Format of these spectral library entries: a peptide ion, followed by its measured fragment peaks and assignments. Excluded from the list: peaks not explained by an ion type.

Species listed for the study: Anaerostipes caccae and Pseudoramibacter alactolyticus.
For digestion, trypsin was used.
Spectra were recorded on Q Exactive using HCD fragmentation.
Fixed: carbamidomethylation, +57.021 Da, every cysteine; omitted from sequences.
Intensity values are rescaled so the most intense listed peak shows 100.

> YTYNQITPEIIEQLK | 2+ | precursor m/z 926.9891
129.102 9 y1-H2O
136.076 51 Imm-Y
147.112 10 y1
227.102 8 int. PE
237.123 17 a2
243.108 24 int. NQ
247.107 11 b2-H2O
265.118 22 b2
278.113 15 int. YN
340.188 13 int. PEI
356.192 6 int. NQI
370.247 8 y3-H2O
371.190 8 int. IEQ
371.230 6 y3-NH3
388.253 7 y3
406.174 12 int. YNQ
410.170 12 b3-H2O
441.236 6 int. ITPE
453.271 9 int. PEII
485.284 6 y8(2+)
517.300 18 y4
542.223 13 b4
630.380 15 y5
653.257 12 b5-NH3
670.283 18 b5
766.348 9 b6-NH3
969.561 100 y8
1070.610 91 y9
1183.703 48 y10
1294.715 9 y11-NH3
Probability: 99%

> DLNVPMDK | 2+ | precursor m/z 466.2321
70.066 8 Imm-P
72.081 6 Imm-V
84.081 4 Imm-K-NH3
86.097 27 Imm-L/I
87.056 12 Imm-N
88.040 10 a1
104.053 1 Imm-M
129.102 5 y1-H2O
130.086 4 y1-NH3
147.113 5 y1
186.123 10 int. NV-CO
197.128 2 int. VP
201.107 5 int. PM-CO
201.123 100 a2
211.108 1 b2-H2O
214.118 3 int. NV
228.134 2 int. LN
229.100 3 int. PM
229.118 17 b2
244.128 2 y2-H2O
262.139 17 y2
325.149 3 b3-H2O
343.161 11 b3
344.127 11 int. PMD
393.179 7 y3
472.220 4 y4-H2O
490.233 60 y4
589.299 7 y5
686.318 5 y6-NH3
703.343 14 y6
Probability: 99%

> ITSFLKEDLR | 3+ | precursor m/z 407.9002
86.097 100 Imm-L/I
112.087 3 Imm-R-NH3
120.081 23 Imm-F
175.119 9 y1
187.144 6 a2
189.087 4 int. TS
207.113 8 int. SF-CO
215.141 3 b2
235.108 6 int. SF
288.203 32 y2
318.146 4 int. TSF-H2O
336.156 4 int. TSF
387.229 4 y6(2+)
403.231 3 y3
486.259 4 int. LKED
504.277 7 y8(2+)
532.272 6 y4
554.803 7 y9(2+)
660.368 14 y5
773.446 8 y6
920.515 3 y7
Probability: 99%

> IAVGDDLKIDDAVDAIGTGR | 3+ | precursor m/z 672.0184
157.133 62 a2
175.118 21 y1
185.128 72 b2
187.070 16 int. DA
228.135 15 int. AVG
284.200 15 b3
390.209 81 y4
571.271 25 b6
574.335 39 y6
689.360 100 y7
788.433 40 y8
906.964 24 y18-NH3(2+)
915.468 32 y18(2+)
974.492 30 y10
1089.519 91 y11
1202.609 65 y12
1330.716 32 y13
Probability: 99%

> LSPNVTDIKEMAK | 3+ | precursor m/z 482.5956
129.103 54 y1-H2O
130.086 21 y1-NH3
147.113 23 y1
173.129 100 a2
183.114 14 b2-H2O
201.124 55 b2
311.172 14 int. PNV
360.212 22 y6(2+)
415.891 10 y11(3+)
478.230 11 y4
527.244 11 int. PNVTD
589.296 9 y5-NH3
606.324 8 y5
623.323 20 y11(2+)
834.430 15 y7
935.488 29 y8
Probability: 99%